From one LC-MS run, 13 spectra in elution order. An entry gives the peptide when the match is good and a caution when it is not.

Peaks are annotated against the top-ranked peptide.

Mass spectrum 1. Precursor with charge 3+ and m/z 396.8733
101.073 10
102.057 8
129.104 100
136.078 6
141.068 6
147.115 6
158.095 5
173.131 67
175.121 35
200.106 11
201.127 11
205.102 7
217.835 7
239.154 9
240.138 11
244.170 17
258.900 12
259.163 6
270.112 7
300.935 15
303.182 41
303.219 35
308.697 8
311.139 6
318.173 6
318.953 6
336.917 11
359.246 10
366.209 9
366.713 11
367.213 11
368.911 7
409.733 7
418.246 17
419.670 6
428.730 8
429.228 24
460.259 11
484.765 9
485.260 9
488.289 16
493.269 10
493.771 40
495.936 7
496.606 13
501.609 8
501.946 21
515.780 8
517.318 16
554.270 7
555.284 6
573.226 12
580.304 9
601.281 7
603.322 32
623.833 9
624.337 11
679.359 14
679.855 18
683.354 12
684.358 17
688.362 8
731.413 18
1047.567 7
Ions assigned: y1 = 175.121; y2 = 303.219; y3 = 418.246; y4 = 517.318; y4++ = 259.163; y5++ = 308.697; y6 = 731.413; y6++ = 366.209; y7++ = 409.733; y8++ = 460.259; b2 = 141.068; b3 = 270.112; b6 = 573.226; y1-NH3 = 158.095; imm. E = 102.057
Candidate sequences:
#1 GT(-18.01)ETSDVVDKR - 45%
#2 GTE(-18.01)TSDVVDKR - 25%
#3 GTET(-18.01)SDVVDKR - 15%
#4 other - 15%
Localization is not certain.

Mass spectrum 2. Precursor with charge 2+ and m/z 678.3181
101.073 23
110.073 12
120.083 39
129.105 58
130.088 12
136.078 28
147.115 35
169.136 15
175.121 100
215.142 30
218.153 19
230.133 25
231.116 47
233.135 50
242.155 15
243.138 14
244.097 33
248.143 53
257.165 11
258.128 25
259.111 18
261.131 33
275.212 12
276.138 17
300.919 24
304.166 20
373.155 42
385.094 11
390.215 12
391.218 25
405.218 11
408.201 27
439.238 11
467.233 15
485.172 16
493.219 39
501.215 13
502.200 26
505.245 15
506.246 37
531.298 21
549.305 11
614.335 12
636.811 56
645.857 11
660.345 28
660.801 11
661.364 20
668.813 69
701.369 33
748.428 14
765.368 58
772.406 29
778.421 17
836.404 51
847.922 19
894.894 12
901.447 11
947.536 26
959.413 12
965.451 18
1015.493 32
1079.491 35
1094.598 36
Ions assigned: y1 = 175.121; y2 = 304.166; y4 = 531.298; y6 = 765.368; y7 = 836.404; y8 = 965.451; y9 = 1079.491; b2 = 276.138; y5-CH4SO = 614.335; y6-CH4SO = 701.369; y7-CH4SO = 772.406; y8-CH4SO = 901.447; y9-CH4SO = 1015.493; b2-H2O = 258.128; b2-NH3 = 259.111; b3-NH3 = 373.155; b4-H2O = 501.215; b4-NH3 = 502.200; a1 = 101.073; a2 = 248.143; precursor-H2O++ = 668.813; imm. F = 120.083
Candidate sequences:
#1 QFNEASM(+15.99)NLER selected as M+1 - 99%

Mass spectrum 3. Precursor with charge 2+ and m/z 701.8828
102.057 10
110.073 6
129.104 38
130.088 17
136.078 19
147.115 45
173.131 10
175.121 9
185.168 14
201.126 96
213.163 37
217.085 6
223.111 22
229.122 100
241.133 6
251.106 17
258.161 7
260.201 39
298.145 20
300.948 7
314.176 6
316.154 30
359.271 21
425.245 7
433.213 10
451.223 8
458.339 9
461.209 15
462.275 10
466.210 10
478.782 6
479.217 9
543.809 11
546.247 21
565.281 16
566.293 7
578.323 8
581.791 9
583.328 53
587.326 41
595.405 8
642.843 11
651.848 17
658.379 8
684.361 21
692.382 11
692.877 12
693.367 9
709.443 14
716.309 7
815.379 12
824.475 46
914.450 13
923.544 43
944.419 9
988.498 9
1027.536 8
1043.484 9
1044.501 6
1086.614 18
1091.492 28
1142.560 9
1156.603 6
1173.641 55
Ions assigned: y1 = 147.115; y2 = 260.201; y3 = 359.271; y4 = 458.339; y5 = 595.405; y6 = 709.443; y7 = 824.475; y8 = 923.544; y8++ = 462.275; y9 = 1086.614; y9++ = 543.809; y10 = 1173.641; y10++ = 587.326; y11++ = 651.848; b2 = 229.122; b3 = 316.154; b4 = 479.217; b8 = 944.419; b9 = 1043.484; b10 = 1142.560; y1-H2O = 129.104; y1-NH3 = 130.088; y10-H2O++ = 578.323; y11-H2O++ = 642.843; b3-H2O = 298.145; b4-H2O = 461.209; a2 = 201.126; a4 = 451.223; precursor-H2O++ = 692.382; internal VL-CO = 185.168; internal VL = 213.163; internal ES = 217.085; internal SY-CO = 223.111; internal SY = 251.106; internal VDNH = 466.210; imm. E = 102.057; imm. H = 110.073; imm. Y = 136.078; precursor-H2O++ iso1 = 692.877
Candidate sequences:
#1 VESYVDNHVVLK selected as M+1 - 99%

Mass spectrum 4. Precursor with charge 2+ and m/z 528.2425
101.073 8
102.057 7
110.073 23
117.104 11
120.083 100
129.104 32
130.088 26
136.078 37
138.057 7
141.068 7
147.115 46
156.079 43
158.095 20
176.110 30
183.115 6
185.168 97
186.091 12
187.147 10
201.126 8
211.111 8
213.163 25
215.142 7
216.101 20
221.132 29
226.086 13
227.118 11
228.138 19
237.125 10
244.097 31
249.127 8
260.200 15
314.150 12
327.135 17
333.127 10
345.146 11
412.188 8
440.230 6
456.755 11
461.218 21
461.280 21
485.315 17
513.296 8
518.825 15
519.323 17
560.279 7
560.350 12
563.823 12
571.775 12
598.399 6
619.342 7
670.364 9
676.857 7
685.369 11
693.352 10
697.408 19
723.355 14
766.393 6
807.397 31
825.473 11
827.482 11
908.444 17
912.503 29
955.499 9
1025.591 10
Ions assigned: y1 = 156.079; y2 = 227.118; y3 = 314.150; y4 = 461.218; y6 = 723.355; b2 = 186.091; b3 = 333.127; a2 = 158.095; imm. H = 110.073; imm. F = 120.083; imm. Y = 136.078
Candidate sequences:
#1 NAM(+15.99)YVFSAH - 95%

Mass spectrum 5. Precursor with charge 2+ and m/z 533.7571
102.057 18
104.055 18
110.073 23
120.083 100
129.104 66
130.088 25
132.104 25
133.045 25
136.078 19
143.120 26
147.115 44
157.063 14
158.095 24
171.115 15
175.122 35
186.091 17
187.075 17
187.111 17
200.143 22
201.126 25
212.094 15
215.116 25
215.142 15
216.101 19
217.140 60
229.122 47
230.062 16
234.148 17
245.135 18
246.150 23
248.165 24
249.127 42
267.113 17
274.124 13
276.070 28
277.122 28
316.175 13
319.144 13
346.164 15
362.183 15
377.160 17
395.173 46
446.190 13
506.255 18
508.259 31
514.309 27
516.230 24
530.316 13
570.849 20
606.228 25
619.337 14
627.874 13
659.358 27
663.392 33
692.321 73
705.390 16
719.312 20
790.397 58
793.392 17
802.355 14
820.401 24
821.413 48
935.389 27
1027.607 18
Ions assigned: y1 = 132.104; y2 = 246.150; b4 = 446.190; b5 = 606.228; b6 = 719.312; y2-NH3 = 229.122; b7-H2O = 802.355; imm. C(cam) = 133.045
Candidate sequences:
#1 SDKDC(+57.02)LTNI selected as M+1 - 85%
#2 other - 15%

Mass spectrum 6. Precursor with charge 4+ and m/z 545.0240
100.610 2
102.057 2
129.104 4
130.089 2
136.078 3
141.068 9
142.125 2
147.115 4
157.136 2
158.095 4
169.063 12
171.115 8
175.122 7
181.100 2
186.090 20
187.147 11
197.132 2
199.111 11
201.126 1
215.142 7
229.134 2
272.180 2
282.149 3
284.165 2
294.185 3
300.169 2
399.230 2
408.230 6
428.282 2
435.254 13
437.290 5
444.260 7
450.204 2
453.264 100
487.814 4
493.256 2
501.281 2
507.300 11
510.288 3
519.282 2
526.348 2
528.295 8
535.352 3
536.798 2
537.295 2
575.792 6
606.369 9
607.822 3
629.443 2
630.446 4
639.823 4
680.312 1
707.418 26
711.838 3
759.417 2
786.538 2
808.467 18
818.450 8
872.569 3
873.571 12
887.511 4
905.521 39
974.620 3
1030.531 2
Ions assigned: no assignments
Candidate sequences: no peptide assigned

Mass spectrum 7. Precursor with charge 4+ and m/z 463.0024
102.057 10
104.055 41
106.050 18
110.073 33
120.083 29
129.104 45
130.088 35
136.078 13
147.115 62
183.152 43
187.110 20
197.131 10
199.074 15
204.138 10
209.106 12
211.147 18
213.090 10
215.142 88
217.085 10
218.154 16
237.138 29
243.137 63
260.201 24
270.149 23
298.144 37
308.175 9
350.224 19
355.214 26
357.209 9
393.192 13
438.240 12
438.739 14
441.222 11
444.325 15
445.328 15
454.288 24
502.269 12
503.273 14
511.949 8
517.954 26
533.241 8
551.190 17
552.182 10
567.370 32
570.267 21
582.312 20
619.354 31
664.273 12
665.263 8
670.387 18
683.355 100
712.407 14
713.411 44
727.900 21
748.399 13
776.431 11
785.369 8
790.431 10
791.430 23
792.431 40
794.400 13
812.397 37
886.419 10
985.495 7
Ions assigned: y1 = 147.115; y2 = 218.154; y3 = 355.214; y4 = 454.288; y5 = 567.370; y12++ = 670.387; y13++ = 727.900; y14++ = 776.431; y14+++ = 517.954; b2 = 199.074; b3 = 298.144; y1-H2O = 129.104; y1-NH3 = 130.088; b10-NH3++ = 533.241; a3 = 270.149; internal VHA = 308.175; internal IVH = 350.224; imm. H = 110.073; imm. F = 120.083
Candidate sequences:
#1 TD(-18.01)VPDFRPGDTVIVHAK - 55%
#2 T(-18.01)DVPDFRPGDTVIVHAK - 20%
#3 other - 25%
Localization is not certain.

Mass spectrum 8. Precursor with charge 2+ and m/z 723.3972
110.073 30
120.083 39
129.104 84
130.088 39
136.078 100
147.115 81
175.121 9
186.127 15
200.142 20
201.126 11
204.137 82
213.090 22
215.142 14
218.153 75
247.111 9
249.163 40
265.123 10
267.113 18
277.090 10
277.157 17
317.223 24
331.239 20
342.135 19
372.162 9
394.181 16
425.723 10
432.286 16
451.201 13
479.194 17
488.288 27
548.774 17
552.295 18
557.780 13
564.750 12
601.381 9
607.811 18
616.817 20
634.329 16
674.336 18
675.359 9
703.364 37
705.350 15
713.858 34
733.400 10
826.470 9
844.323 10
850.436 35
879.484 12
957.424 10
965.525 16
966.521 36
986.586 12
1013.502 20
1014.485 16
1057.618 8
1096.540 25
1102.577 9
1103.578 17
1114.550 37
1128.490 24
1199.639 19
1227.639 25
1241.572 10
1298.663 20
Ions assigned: y1 = 147.115; y2 = 218.153; y3 = 331.239; y4 = 432.286; b6 = 703.364; b7 = 850.436; b7++ = 425.723; b8 = 1013.502; b9 = 1114.550; b9++ = 557.780; b10 = 1227.639; b11 = 1298.663; y1-H2O = 129.104; y1-NH3 = 130.088; y2-H2O = 200.142; y2-NH3 = 201.126; b9-H2O = 1096.540; b9-H2O++ = 548.774; a10 = 1199.639; internal TI = 215.142; internal YT-H2O = 247.111; internal YT = 265.123; imm. F = 120.083; imm. Y = 136.078
Candidate sequences:
#1 RSMQTVFYTIAK selected as M+1 - 99%

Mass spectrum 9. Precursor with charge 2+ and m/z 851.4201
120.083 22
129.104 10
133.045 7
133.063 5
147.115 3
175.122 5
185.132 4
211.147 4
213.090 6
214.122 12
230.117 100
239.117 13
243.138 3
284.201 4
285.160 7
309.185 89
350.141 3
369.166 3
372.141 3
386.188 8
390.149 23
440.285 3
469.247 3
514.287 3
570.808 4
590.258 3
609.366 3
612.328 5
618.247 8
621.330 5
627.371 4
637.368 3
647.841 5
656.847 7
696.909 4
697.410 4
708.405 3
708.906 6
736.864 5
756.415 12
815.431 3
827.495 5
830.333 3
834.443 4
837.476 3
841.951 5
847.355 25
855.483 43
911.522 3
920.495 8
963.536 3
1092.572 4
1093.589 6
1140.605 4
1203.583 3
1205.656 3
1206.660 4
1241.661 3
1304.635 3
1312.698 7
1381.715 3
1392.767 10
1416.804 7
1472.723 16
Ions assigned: y1 = 133.063; y2 = 230.117; y3 = 390.149; y8 = 847.355; b2 = 239.117; b3 = 386.188; b4 = 514.287; b5 = 627.371; b6 = 756.415; b7 = 855.483; b10 = 1140.605; b10++ = 570.808; b11 = 1241.661; b11++ = 621.330; b12 = 1312.698; b12++ = 656.847; b13 = 1472.723; b13++ = 736.864; y2-NH3 = 213.090; y3-H2O = 372.141; y8-NH3 = 830.333; b5-H2O = 609.366; b7-H2O = 837.476; b11-H2O++ = 612.328; b12-H2O++ = 647.841; a7 = 827.495; internal LE = 243.138; internal PGMTAC(+57.02) = 618.247; imm. F = 120.083; imm. C(cam) = 133.045
Candidate sequences:
#1 THFKLEVPGMTAC(+57.02)PN - 99%

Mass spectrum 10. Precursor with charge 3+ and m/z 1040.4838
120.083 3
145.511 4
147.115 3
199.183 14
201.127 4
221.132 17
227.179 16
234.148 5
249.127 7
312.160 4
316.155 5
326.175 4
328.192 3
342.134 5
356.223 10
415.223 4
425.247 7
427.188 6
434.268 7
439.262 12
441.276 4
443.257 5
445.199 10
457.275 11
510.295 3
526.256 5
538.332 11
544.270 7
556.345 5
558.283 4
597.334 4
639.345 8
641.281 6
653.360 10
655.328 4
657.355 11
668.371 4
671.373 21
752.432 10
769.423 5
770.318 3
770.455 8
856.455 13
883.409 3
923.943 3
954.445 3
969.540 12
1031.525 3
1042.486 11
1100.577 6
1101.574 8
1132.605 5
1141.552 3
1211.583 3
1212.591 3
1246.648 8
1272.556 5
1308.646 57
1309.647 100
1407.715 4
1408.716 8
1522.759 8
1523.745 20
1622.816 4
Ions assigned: y1 = 147.115; y2 = 234.148; y4 = 434.268; y5 = 597.334; y6 = 668.371; y7 = 769.423; y8 = 856.455; y9 = 969.540; y10 = 1132.605; y11 = 1246.648; y16++ = 923.943; b2 = 249.127; b11 = 1272.556; y6-NH3++ = 326.175; a2 = 221.132; imm. F = 120.083
Candidate sequences:
#1 TFSDTFEKDNSPEDMQNYLSTAYSLSK selected as M+1 - 90%

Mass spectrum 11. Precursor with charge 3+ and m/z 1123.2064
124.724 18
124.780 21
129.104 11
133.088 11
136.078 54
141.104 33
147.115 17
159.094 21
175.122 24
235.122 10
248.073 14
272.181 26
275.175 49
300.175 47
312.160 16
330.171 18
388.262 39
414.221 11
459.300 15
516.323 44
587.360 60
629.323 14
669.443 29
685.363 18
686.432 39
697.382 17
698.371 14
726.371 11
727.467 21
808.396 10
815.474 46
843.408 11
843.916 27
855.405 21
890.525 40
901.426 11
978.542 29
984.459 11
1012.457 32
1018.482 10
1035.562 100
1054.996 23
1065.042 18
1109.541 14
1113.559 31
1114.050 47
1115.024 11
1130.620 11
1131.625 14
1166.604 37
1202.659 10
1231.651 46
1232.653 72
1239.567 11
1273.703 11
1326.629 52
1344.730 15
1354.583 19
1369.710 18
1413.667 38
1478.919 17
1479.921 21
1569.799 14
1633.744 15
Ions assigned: y1 = 147.115; y3 = 275.175; y4 = 388.262; y5 = 459.300; y6 = 516.323; y7 = 587.360; y8 = 686.432; y9 = 815.474; y10 = 978.542; y11 = 1035.562; y12 = 1166.604; y13 = 1326.629; y14 = 1413.667; y16 = 1633.744; b2 = 300.175; b3 = 414.221; b13 = 1569.799; y1-H2O = 129.104; b6-H2O = 697.382; b6-NH3 = 698.371; a2 = 272.181; internal PH = 235.122; internal SC(+57.02) = 248.073; internal PHTYNL = 726.371; imm. Y = 136.078; imm. W = 159.094
Candidate sequences:
#1 LWNTTVPHTYNLEYGYSC(+57.02)MGYEVAGALGAK selected as M+2 - 90%
#2 LWNTTVPHTYN(+0.98)LEYGYSC(+57.02)MGYEVAGALGAK selected as M+1 - 10%
Deamidation and a 13C precursor both add about 1 Da.

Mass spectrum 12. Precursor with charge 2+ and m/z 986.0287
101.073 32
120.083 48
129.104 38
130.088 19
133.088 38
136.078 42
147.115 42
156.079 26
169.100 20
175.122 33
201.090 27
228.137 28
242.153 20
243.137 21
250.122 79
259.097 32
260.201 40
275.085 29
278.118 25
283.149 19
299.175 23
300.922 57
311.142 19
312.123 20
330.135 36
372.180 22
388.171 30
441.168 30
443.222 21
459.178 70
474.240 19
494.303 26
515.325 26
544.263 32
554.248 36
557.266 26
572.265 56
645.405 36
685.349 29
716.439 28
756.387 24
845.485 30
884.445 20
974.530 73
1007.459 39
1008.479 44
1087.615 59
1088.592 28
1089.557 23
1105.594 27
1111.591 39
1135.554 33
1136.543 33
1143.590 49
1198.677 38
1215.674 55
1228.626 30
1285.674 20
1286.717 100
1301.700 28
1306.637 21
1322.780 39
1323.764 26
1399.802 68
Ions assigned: y1 = 147.115; y2 = 260.201; y7 = 645.405; y8 = 716.439; y9 = 845.485; y10 = 974.530; y11 = 1087.615; y12 = 1215.674; y13 = 1286.717; y14 = 1399.802; b2 = 201.090; b3 = 330.135; b4 = 459.178; b5 = 572.265; b6 = 685.349; b7 = 756.387; b8 = 884.445; y1-H2O = 129.104; y1-NH3 = 130.088; b3-H2O = 312.123; b4-H2O = 441.168; b5-H2O = 554.248; internal EEI = 372.180; internal AEEI = 443.222; imm. Q = 101.073
Candidate sequences:
#1 EAEEILAQLEEAGASAVIK - 99%

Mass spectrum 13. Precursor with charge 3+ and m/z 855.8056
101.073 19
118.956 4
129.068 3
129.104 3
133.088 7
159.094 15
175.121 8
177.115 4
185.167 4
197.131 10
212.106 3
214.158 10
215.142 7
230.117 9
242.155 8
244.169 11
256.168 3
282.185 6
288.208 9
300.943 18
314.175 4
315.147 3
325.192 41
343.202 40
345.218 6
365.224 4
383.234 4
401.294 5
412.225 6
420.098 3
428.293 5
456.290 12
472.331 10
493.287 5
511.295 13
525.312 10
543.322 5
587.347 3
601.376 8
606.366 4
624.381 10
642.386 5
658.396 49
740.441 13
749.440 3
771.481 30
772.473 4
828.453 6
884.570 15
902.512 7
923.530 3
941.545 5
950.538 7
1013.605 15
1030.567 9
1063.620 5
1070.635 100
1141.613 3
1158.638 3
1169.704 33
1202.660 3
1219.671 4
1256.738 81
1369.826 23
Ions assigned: y2 = 244.169; y3 = 345.218; y5 = 587.347; y6 = 658.396; y7 = 771.481; y8 = 902.512; y9 = 1030.567; y10 = 1158.638; b2 = 242.155; b11 = 1219.671; y1-H2O = 129.104; y10-NH3 = 1141.613; y14-H2O++ = 828.453; b11-NH3 = 1202.660; a1 = 101.073; a2 = 214.158; imm. W = 159.094
Candidate sequences:
#1 QLLPHTLSLSEWQQMIAEITPK selected as M+2 - 90%

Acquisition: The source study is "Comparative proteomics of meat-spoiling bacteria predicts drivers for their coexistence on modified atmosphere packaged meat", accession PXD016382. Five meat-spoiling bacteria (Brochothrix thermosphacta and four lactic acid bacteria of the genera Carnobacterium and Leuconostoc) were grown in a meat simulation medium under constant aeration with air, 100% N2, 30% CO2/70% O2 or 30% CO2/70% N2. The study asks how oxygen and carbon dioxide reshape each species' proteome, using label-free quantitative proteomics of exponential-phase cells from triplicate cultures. Sample conditions: material: bacterial cells; medium: meat simulation medium; time: exponential growth phase. Protease for the digest: trypsin. Setup: Q Exactive HF-X, HCD.